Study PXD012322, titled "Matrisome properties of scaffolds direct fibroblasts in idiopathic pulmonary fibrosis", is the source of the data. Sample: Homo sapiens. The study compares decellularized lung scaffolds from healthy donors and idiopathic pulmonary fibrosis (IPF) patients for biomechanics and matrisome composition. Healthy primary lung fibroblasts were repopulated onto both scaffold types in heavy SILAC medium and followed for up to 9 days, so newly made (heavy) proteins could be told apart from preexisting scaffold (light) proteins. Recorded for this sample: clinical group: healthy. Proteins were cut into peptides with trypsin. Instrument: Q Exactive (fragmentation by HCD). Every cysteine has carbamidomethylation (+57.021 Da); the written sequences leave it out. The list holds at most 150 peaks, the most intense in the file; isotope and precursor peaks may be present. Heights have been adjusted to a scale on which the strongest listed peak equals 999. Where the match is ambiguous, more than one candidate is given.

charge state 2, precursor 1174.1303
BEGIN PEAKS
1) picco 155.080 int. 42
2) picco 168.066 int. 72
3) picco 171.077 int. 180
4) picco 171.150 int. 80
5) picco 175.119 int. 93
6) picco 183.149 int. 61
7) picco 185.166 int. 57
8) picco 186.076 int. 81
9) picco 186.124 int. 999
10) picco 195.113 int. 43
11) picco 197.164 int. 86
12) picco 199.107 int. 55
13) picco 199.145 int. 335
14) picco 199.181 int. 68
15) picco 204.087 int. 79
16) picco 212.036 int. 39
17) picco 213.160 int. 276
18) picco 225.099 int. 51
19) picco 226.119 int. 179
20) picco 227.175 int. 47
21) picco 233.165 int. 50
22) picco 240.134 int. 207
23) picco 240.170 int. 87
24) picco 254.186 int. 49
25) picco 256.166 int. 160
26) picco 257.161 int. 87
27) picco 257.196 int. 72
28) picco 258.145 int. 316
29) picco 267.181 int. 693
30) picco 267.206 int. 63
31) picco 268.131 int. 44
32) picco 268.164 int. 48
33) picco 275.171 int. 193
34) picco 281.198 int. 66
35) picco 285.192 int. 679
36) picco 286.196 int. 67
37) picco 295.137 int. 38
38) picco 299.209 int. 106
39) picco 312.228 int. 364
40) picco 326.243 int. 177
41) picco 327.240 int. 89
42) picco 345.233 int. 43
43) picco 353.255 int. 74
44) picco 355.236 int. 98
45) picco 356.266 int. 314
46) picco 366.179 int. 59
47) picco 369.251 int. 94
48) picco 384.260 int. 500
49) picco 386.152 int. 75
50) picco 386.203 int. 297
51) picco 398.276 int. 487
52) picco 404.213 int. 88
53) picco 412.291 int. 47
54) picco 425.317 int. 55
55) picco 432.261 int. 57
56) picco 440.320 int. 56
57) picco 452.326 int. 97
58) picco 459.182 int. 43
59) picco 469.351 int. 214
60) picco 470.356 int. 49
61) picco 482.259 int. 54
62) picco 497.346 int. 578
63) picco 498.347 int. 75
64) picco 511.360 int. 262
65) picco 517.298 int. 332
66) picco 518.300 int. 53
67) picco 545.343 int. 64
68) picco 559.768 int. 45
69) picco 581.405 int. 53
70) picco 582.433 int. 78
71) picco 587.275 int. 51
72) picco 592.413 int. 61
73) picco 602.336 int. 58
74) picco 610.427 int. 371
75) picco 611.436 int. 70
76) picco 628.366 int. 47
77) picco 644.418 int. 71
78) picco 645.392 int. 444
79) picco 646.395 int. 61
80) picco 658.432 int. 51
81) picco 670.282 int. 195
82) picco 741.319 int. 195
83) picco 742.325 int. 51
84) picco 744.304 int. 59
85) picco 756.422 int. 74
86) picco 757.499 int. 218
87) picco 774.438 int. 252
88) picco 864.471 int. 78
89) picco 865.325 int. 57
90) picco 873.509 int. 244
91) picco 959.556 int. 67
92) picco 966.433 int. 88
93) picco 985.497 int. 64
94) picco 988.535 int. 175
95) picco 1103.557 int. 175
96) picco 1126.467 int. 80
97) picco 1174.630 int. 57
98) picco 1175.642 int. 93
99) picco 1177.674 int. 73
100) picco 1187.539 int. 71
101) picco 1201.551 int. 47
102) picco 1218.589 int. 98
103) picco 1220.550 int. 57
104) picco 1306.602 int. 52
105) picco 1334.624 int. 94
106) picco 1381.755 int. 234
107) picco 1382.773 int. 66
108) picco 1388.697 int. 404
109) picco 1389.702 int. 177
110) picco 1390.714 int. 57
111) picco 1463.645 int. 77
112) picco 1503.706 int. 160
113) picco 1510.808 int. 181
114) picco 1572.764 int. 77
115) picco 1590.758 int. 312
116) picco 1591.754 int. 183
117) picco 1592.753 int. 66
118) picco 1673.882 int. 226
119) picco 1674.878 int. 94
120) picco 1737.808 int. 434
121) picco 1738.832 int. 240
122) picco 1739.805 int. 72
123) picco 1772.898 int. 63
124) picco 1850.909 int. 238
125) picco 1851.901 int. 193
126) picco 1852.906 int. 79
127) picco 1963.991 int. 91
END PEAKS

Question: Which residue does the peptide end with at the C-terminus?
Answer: That is lysine (K).

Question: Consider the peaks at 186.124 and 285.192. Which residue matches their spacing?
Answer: Between the peaks lies a gap of 99.068, matching valine (V), for which the residue mass is 99.068.

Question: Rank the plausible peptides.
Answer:
1. GKVVLLFSDGLDDDVEKLEQK (confidence 0.99)

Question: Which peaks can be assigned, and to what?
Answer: 171.15 internal VV-28; 185.17 internal VL-28; 186.12 b2; 199.15 internal VV; 199.18 internal LL-28; 213.16 internal VL; 227.18 internal LL; 257.16 y2-18; 257.20 a3; 258.15 y2-17; 267.18 b3-18; 268.16 b3-17; 275.17 y2; 285.19 b3; 286.20 b3 iso1; 312.23 internal VVL; 326.24 internal VLL; 327.24 internal KVV; 356.27 a4; 384.26 b4; 386.20 y3-18; 404.21 y3; 440.32 internal KVVL; 469.35 a5; 470.36 a5 iso1; 497.35 b5; 498.35 b5 iso1; 517.30 y4; 518.30 y4 iso1; 582.43 a6; 592.41 b6-18; 610.43 b6; 611.44 b6 iso1; 628.37 y5-17; 645.39 y5; 646.40 y5 iso1; 756.42 y6-18; 757.50 b7; 774.44 y6; 873.51 y7; 959.56 b9; 988.54 y8; 1103.56 y9; 1201.55 y10-17; 1218.59 y10; 1388.70 y12; 1389.70 y12 iso1; 1390.71 y12 iso2; 1503.71 y13; 1572.76 y14-18; 1590.76 y14; 1591.75 y14 iso1; 1592.75 y14 iso2; 1737.81 y15; 1850.91 y16; 1851.90 y16 iso1; 1852.91 y16 iso2; 1963.99 y17

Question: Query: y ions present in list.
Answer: y2, y3, y4, y5, y6, y7, y8, y9, y10, y12, y13, y14, y15, y16 and y17.

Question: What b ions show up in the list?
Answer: b2, b3, b4, b5, b6, b7 and b9.